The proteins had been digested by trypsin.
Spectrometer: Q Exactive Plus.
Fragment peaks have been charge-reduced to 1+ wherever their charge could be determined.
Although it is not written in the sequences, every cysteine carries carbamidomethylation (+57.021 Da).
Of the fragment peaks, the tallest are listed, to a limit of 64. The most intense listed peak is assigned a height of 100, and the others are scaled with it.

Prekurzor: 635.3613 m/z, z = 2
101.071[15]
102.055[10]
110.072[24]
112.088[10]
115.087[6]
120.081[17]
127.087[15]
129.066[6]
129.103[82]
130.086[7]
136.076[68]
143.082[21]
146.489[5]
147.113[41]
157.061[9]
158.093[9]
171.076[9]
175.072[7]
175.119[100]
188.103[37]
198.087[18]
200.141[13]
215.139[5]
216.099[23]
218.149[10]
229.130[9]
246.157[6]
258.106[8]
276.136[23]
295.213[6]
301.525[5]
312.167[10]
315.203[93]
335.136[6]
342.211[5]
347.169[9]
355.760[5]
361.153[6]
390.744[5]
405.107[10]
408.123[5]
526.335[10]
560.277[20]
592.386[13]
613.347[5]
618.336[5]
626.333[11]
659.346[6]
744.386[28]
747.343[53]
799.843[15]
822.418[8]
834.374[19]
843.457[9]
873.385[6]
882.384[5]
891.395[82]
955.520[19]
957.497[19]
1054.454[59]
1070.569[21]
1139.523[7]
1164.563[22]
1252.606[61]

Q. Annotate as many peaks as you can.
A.
mz,ion
147.113,y1
218.149,y2
315.203,y3
744.386,y7
843.457,y8
957.497,y9
1070.569,y10
200.141,b2
526.335,b5
955.520,b9
129.103,y1-H2O
130.086,y1-NH3
295.213,b3-H2O
101.071,Q immonium

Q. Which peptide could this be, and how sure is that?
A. KAINVSDQVPAK
Confidence: 99%

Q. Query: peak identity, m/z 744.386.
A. Ion: y7. m/z: 744.386. Corresponds to the last 7 residues (SDQVPAK), charge 1+.

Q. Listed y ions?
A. y1, y2, y3, y7, y8, y9 and y10.

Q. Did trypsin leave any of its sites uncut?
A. 1, located after K1.

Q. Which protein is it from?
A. Bifunctional chorismate mutase/prephenate dehydratase (pheA, A0AA42R1T7), residues 286 to 297 (other genes whose proteins hold it: 3).